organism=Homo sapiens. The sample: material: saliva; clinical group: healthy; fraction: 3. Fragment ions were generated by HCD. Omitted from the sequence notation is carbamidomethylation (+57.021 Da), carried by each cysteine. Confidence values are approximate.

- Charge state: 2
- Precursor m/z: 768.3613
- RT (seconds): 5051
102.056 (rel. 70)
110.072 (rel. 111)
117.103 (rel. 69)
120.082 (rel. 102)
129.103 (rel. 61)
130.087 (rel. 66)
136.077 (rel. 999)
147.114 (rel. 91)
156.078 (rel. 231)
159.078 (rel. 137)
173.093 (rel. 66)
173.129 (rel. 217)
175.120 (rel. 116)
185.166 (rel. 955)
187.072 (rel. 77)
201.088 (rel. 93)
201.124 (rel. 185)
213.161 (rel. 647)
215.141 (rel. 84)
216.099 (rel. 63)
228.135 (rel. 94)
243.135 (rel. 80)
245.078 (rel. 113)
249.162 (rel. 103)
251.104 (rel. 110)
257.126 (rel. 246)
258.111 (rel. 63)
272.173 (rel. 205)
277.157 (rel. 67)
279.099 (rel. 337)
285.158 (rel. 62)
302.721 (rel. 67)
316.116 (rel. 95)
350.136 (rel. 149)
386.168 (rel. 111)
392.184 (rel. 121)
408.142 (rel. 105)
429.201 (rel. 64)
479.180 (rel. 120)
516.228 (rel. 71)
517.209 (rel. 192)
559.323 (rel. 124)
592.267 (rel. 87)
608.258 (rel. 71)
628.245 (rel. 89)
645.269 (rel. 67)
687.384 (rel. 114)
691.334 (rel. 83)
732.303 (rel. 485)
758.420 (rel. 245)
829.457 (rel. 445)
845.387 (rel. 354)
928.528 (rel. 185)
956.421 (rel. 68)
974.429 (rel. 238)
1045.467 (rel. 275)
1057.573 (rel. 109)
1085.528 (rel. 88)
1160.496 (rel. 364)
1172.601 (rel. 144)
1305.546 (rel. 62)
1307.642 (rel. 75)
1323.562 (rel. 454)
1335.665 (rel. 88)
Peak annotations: imm(E) 102.056 | imm(H) 110.072 | imm(Y) 136.077 | y1 156.078 | int(DA-CO) 159.078 | int(AE-CO) 173.093 | int(LS-CO) 173.129 | a2 185.166 | int(DA) 187.072 | int(AE) 201.088 | int(LS) 201.124 | b2 213.161 | int(EL-CO) 215.141 | int(SQ) 216.099 | int(EL) 243.135 | int(LY-CO) 249.162 | int(YD-CO) 251.104 | y2 257.126 | int(LY) 277.157 | int(YD) 279.099 | int(DAE) 316.116 | int(YDA) 350.136 | y3 386.168 | int(LYD) 392.184 | int(DAEL) 429.201 | int(YDAE) 479.180 | y4 517.209 | y5-NH3 628.245 | y5 645.269 | b6 691.334 | y6 732.303 | y7 845.387 | y8-H2O 956.421 | y8 974.429 | y9 1045.467 | y10 1160.496 | y11-H2O 1305.546 | y11 1323.562
Call: VLYDAELSQMQ[Deamidated]TH (confidence 0.99)
Modifications: deamidation on Q11
Elemental formula: C66H102N16O24S
Theoretical neutral mass: 1534.6974 Da
Mass error: +7.0 ppm
Explained intensity: 73%
Source protein: Keratin, type II cytoskeletal 4 (KRT4, P19013)
Neutral mass: 1534.708 Da
Residues whose order the peaks leave open: V1-L2